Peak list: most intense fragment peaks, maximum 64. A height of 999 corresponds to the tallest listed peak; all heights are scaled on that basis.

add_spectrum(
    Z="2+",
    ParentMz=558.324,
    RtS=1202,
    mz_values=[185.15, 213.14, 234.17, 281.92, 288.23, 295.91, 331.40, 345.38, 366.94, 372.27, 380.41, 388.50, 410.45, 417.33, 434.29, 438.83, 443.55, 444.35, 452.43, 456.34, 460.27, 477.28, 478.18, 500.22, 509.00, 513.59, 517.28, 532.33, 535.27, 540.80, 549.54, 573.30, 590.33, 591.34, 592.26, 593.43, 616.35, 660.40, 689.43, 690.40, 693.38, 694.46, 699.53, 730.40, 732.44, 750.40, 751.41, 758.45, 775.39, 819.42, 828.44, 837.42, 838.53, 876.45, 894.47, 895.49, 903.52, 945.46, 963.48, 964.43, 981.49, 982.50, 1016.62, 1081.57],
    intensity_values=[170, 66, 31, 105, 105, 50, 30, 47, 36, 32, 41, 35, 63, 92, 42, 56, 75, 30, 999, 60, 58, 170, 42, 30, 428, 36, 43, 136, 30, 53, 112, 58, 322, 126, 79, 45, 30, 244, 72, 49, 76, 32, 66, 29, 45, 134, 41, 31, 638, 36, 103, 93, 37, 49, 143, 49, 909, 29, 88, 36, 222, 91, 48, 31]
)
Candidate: VIKDKDELR - 0.99
Modifications: none
Bonds covered: 7 of 8
Precursor neutral mass: 1114.633 Da
Order not fixed by the main ion series: L8-R9
Assignments: 185.15 is a2, 213.14 is b2, 288.23 is y2, 417.33 is y3, 452.43 is y7(2+), 456.34 is b4, 509.00 is y8(2+), 532.33 is y4, 549.54 is precursor-H2O(2+), 660.40 is y5, 699.53 is b6, 758.45 is y6-NH3, 775.39 is y6, 828.44 is b7, 903.52 is y7, 1016.62 is y8

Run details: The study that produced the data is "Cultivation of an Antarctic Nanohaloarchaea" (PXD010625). Conditions of this sample: run type: fraction series; organism: Candidatus Nanohaloarchaeum antarcticus with Halorubrum lacusprofundi (enrichment co-culture); material: cells (whole cell protein extract); extract: SDS-PAGE gel slice, in-gel trypsin digest; fraction: gel slice below 52 kDa. The protease here was trypsin. The experiment used Orbitrap Fusion Lumos as its mass spectrometer. Fragment masses are of low resolution, good to about 0.5 m/z.